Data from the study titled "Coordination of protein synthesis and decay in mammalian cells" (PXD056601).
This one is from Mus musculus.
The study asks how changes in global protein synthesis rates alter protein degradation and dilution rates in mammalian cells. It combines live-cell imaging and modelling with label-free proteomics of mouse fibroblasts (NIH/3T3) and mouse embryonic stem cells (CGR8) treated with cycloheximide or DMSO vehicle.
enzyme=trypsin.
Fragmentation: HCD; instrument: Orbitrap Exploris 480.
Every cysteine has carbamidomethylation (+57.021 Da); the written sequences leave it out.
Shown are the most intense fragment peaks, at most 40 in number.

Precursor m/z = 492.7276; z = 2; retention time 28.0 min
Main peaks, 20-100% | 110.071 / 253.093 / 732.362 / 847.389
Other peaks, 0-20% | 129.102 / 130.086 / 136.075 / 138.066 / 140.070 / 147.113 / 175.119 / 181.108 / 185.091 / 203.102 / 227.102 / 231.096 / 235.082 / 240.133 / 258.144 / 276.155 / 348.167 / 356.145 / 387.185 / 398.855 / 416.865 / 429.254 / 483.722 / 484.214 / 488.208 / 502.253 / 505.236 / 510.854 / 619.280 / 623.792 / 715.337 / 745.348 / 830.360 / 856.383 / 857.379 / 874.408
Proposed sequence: HDLNNSER, probability 0.99
Molecular formula: C38H61N15O16 | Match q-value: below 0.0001 | Taxon: Mus musculus
Labelled peaks: [(110.071, "imm. H"), (847.389, "y7+"), (732.362, "y6+"), (253.093, "b2+"), (175.119, "y1+"), (619.280, "y5+"), (348.167, "b3-H2O+"), (484.214, "precursor-NH3++"), (483.722, "precursor-H2O++"), (830.360, "y7-NH3+"), (505.236, "y4+"), (488.208, "y4-NH3+"), (235.082, "b2-H2O+"), (715.337, "y6-NH3+")]